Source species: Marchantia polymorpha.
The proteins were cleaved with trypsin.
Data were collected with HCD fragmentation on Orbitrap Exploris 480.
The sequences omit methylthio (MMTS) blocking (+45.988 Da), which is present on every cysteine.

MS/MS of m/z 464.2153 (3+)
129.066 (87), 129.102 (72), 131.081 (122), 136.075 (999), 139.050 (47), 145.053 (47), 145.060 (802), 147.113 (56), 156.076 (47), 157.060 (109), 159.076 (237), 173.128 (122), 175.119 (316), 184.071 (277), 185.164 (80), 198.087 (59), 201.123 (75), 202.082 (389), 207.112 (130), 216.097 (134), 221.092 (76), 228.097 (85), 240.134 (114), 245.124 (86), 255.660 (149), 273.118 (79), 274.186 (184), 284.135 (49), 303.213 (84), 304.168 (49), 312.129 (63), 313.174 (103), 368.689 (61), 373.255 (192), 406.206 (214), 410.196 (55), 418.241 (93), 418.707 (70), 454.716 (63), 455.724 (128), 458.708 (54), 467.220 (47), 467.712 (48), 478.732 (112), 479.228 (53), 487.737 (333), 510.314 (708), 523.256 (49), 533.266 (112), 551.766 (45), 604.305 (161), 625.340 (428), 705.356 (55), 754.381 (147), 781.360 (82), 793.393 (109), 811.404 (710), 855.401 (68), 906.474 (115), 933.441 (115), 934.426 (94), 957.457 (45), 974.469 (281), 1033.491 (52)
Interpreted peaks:
| m/z | ion |
|---|---|
| 175.119 | y1 |
| 274.186 | y2 |
| 373.255 | y3 |
| 510.314 | y4 |
| 255.660 | y4²⁺ |
| 625.340 | y5 |
| 313.174 | y5²⁺ |
| 754.381 | y6 |
| 811.404 | y7 |
| 406.206 | y7²⁺ |
| 974.469 | y8 |
| 487.737 | y8²⁺ |
| 523.256 | y9²⁺ |
| 551.766 | y10²⁺ |
| 145.060 | b2 |
| 202.082 | b3 |
| 368.689 | y6-H2O²⁺ |
| 793.393 | y7-H2O |
| 478.732 | y8-H2O²⁺ |
| 479.228 | y8-NH3²⁺ |
| 184.071 | b3-H2O |
| 129.066 | internal GA |
| 198.087 | internal SGA-H2O |
| 216.097 | internal SGA |
| 221.092 | internal YG |
| 273.118 | internal GSGA |
| 136.075 | Y immonium |
Call: SGGSGAYGEN[+0.9840]HVVR
Match confidence: 0.99
Modifications: deamidation on N10; Elemental formula: C57H87N19O22; Calculated mass: 1389.6273 Da; Error: -2.3 ppm; Cleavages seen: 12 of 13